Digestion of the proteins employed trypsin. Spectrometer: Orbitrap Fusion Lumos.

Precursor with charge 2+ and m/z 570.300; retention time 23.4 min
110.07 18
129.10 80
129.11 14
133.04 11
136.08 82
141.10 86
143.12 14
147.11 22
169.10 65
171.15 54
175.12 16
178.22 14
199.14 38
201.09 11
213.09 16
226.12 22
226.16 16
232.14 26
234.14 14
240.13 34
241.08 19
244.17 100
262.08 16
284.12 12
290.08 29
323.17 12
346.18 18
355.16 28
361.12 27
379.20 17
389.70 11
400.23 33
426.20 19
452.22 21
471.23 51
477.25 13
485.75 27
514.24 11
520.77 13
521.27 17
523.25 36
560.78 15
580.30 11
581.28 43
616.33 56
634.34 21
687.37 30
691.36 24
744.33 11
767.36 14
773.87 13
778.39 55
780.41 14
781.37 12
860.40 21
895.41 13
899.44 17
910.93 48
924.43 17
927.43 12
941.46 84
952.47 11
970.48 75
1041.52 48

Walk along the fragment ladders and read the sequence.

The 2+ precursor at m/z 570.300 corresponds to a neutral mass of 1138.585 Da.

y ladder from the C-terminus, baseline water + proton = 19.018:
y1 175.12: +156.10 = R
y3 400.23: +225.11 = a gap, perhaps P + Q
y5 634.34: +234.11 = a gap, perhaps A + Y, or F + S, or H + P
y6 691.36: +57.02 = G
y7 778.39: +87.03 = S
y8 941.46: +163.07 = Y
From the end of the y ladder to the whole peptide (MH+): 198.13 = tentatively V + V

These singly charged ions give only part of the sequence: [198.13 Da]YSG[234.11 Da][225.11 Da]R.

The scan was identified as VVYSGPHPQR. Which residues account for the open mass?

VV accounts for the 198.13 gap (calc. 198.137).
PH accounts for the 234.11 gap (calc. 234.112).
PQ accounts for the 225.11 gap (calc. 225.111).
The whole peptide comes to 1138.588 Da, against 1138.585 measured.

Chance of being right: 0.99
Fragment ions: H immonium 110.07; R immonium 129.11; Y immonium 136.08; a2 171.15; y1 175.12; b2 199.14; y6++ 346.18; y7++ 389.70; y3 400.23; y8++ 471.23; y9++ 520.77; y9++ isotope 521.27; y5 634.34; y6 691.36; y7 778.39; y8-NH3 924.43; y8 941.46